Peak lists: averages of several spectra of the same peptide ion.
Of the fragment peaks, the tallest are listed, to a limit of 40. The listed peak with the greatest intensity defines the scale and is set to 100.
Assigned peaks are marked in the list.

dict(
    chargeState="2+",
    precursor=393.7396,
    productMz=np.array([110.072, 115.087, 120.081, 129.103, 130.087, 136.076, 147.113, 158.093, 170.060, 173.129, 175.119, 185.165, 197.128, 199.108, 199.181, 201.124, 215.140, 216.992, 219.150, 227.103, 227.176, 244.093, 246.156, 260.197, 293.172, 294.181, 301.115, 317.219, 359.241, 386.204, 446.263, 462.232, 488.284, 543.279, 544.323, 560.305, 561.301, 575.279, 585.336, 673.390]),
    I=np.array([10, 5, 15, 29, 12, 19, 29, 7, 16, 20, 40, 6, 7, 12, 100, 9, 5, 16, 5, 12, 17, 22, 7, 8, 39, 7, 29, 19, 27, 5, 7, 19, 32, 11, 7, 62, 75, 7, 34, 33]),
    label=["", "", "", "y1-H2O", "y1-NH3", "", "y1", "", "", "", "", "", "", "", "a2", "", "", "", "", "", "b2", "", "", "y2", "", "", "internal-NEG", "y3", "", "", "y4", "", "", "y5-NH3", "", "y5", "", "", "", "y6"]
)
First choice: LINEGIK
Probability: 0.99
Mods: none
Elemental formula: C35H63N9O11
Calculated mass: 785.4647 Da
Intensity explained: 42%
Bonds covered: 6 of 6
Organism: Escherichia coli

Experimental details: The sample comes from Escherichia coli. Method used for fragmentation: HCD.